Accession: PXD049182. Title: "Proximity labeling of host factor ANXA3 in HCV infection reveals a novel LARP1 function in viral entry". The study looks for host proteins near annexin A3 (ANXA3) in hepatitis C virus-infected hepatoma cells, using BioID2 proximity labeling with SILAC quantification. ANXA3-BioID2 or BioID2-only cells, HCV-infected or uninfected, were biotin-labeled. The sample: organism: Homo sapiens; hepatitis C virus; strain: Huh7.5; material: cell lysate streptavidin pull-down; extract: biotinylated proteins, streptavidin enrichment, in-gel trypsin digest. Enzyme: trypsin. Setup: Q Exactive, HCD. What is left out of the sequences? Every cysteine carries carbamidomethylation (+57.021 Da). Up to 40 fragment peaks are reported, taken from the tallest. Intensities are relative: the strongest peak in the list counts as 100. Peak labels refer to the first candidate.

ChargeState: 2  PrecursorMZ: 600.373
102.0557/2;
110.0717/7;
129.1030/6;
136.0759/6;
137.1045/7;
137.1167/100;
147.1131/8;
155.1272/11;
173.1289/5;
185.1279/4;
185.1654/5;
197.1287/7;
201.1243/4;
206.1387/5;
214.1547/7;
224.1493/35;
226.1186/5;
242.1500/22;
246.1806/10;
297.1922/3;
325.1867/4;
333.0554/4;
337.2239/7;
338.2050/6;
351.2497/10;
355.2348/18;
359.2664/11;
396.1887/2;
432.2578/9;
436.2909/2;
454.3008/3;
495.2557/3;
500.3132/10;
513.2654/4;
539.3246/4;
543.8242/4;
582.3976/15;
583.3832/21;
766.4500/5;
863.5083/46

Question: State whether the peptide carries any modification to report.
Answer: Yes. Reportable: a heavy SILAC label on K3 and a heavy SILAC label on K12.

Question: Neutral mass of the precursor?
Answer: 1198.731 Da, i.e. (m/z − 1.00728) × 2.

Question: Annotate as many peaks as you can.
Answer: {"y1-H2O": 137.12, "y9": 863.51, "y1": 155.13, "y10²⁺": 500.31, "y3": 351.25, "y9²⁺": 432.26, "a2": 173.13, "y8": 766.45, "internal PGA": 226.12, "internal PGAV": 325.19, "y11²⁺": 543.82, "b2": 201.12, "internal PGAVST": 513.27, "y5": 539.32}

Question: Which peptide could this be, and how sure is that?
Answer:
1) ISK[Label:13C(6)15N(2)]PGAVSTPVK[Label:13C(6)15N(2)], high

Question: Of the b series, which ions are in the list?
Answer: b2.

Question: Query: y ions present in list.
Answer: y1, y3, y5, y8, y9, y10 and y11.

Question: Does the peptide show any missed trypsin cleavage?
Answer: It has none.